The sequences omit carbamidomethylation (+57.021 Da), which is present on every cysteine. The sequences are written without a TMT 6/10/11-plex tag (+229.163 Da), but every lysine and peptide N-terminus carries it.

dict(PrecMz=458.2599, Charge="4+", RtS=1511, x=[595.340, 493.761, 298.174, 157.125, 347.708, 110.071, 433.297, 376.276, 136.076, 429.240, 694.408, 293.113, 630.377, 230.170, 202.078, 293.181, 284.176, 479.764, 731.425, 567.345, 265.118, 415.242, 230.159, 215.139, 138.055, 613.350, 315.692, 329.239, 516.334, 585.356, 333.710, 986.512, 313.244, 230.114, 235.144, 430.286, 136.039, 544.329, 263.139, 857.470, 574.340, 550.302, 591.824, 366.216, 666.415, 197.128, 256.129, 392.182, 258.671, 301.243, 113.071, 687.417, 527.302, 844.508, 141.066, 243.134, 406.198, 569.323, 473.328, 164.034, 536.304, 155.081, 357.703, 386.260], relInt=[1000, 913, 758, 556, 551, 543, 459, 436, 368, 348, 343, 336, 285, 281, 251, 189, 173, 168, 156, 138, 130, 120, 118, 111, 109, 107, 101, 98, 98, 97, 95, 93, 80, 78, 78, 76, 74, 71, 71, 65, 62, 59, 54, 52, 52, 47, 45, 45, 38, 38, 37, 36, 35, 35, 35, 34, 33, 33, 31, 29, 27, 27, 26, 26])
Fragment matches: 376.276 = y1, 433.297 = y2, 516.334 = y3, 258.671 = y3++, 630.377 = y4, 315.692 = y4++, 731.425 = y5, 366.216 = y5++, 844.508 = y6, 329.239 = b1, 595.340 = b3, 298.174 = b3++, 694.408 = b4, 347.708 = b4++, 857.470 = b5, 429.240 = b5++, 986.512 = b6, 493.761 = b6++, 550.302 = b7++, 613.350 = y4-NH3, 357.703 = y5-NH3++, 591.824 = b8-H2O++, 301.243 = a1, 430.286 = a2, 567.345 = a3, 666.415 = a4, 113.071 = int T(-h2o)G-CO, 141.066 = int T(-h2o)G, 197.128 = int IT-H2O, 215.139 = int IT, 235.144 = int VY-CO, 243.134 = int EI, 263.139 = int VY, 265.118 = int YE-CO, 293.113 = int YE, 392.182 = int VYE, 406.198 = int YEI, 110.071 = immonium H, 136.076 = immonium Y, 230.170 = intact tag
Call: VEHVYEITNT(-h2o)GK (highly likely, 90%)
Mods: dehydration on T10
Elemental formula: C77[13C]8H134N18[15N]2O24
Error: +0.9 ppm
Protein match: DUF1573 domain-containing protein (EU348_01980, A0A411DHZ0)
Precursor neutral mass: 1829.010 Da

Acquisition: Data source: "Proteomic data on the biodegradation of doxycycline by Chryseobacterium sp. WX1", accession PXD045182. Species sampled: Chryseobacterium sp. P567. The sample: strain: WX1; material: cells; time: 24 h; medium: doxycycline degradation medium. The enzyme used for digestion was trypsin. Fragment spectra were generated by HCD and measured on Orbitrap Exploris 480.